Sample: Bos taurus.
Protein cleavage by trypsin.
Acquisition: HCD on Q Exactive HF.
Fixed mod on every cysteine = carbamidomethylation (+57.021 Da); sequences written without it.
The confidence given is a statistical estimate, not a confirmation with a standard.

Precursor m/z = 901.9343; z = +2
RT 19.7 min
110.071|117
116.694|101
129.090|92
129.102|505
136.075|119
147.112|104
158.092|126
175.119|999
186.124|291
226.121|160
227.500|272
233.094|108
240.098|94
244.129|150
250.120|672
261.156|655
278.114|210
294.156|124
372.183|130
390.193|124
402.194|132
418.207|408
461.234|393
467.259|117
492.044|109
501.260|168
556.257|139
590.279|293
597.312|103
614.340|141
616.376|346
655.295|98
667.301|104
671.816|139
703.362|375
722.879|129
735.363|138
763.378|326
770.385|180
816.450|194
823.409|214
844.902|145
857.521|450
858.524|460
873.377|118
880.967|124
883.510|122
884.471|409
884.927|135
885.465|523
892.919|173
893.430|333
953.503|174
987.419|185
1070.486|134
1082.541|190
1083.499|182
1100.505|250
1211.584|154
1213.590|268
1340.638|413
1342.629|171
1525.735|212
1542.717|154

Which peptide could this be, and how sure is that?
NYGKEEEHILEAENK (firm)

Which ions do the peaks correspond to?
* 110.071 = immonium H
* 129.102 = y(1)-H2O
* 136.075 = immonium Y
* 147.112 = y(1)
* 186.124 = int GK
* 244.129 = y(2)-NH3
* 250.120 = a(2)
* 261.156 = y(2)
* 278.114 = b(2)
* 372.183 = y(3)-H2O
* 390.193 = y(3)
* 461.234 = y(4)
* 590.279 = y(5)
* 671.816 = b(11)++
* 703.362 = y(6)
* 763.378 = y(13)++
* 816.450 = y(7)
* 844.902 = y(14)++
* 892.919 = precursor-H2O++
* 893.430 = precursor-NH3++
* 953.503 = y(8)
* 987.419 = b(8)
* 1082.541 = y(9)
* 1100.505 = b(9)
* 1211.584 = y(10)
* 1213.590 = b(10)
* 1340.638 = y(11)
* 1342.629 = b(11)
* 1525.735 = y(13)
* 1542.717 = b(13)

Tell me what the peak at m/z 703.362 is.
That peak, m/z 703.362, is y(6): the last 6 residues (LEAENK), charge 1+.

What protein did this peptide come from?
B-cell receptor-associated protein 29 (BCAP29, Q32KL9), residues 164 to 178.